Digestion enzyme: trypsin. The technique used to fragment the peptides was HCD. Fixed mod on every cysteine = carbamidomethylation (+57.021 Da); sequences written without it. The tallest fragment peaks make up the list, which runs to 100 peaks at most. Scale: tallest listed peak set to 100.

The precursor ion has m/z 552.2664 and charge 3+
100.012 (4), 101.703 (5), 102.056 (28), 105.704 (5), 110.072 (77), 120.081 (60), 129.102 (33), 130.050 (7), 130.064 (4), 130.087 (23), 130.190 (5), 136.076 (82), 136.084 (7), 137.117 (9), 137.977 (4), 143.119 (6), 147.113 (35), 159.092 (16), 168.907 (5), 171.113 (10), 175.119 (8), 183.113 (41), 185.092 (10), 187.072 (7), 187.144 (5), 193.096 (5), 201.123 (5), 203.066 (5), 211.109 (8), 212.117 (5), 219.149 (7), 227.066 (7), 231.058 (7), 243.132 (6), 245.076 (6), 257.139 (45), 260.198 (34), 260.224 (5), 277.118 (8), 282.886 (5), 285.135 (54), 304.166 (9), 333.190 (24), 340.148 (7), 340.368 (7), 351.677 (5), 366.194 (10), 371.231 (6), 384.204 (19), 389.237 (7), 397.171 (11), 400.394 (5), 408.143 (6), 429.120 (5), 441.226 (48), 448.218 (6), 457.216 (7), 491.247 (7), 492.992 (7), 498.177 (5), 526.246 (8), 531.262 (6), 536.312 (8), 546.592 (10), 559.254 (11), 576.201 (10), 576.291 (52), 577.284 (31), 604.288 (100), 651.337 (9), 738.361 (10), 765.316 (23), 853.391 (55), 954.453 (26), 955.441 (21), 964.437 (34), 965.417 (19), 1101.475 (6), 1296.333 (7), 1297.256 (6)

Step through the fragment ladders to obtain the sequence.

The 3+ precursor ion, m/z 552.2664, has neutral mass 1653.777 Da.

y ladder, starting at 19.018 for water plus a proton, read from the C-terminus:
y1 147.113: +128.095 = K
y2 260.198: +113.085 = L/I
y3 389.237: +129.039 = E
y4 536.312: +147.075 = F
y5 651.337: +115.025 = D
y6 738.361: +87.024 = S
y7 853.391: +115.030 = maybe D
y8 954.453: +101.062 = T
Mass difference, last y ion to MH+: 700.33 = unidentified residues

From the N-terminus, the b series, with one proton (1.007) as its origin:
b2 285.135: +284.128 = a gap that could be F + H
b3 384.204: +99.069 = V
b4 441.226: +57.022 = G
b5 604.288: +163.062 = Y

From b 604.288, y 954.453 and the neutral mass: 97.05 = P

Together the steps give <gap 284.128>VGYPT<gap 115.030>SDFELK, with each open stretch written as its mass. Mass does not tell L from I, so L stands for either.

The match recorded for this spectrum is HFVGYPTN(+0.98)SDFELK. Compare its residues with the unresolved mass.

The gap of 284.128 is HF, calculated 284.127.
The gap of 115.030 is N(+0.98), calculated 115.027.
Calculated mass 1653.767 Da; observed 1653.777 Da.

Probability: 99%
Assignments: 147.113: y1 | 260.198: y2 | 389.237: y3 | 536.312: y4 | 651.337: y5 | 738.361: y6 | 853.391: y7 | 954.453: y8 | 526.246: y9 2+ | 285.135: b2 | 384.204: b3 | 441.226: b4 | 604.288: b5 | 129.102: y1-H2O | 130.087: y1-NH3 | 371.231: y3-H2O | 366.194: b3-H2O | 1101.475: b10-H2O | 257.139: a2 | 576.291: a5 | 546.592: precursor-NH3 3+ | 203.066: int N(+0.98)S | 243.132: int EL | 277.118: int FE | 304.166: int FVG | 102.056: imm. E | 110.072: imm. H | 120.081: imm. F | 136.076: imm. Y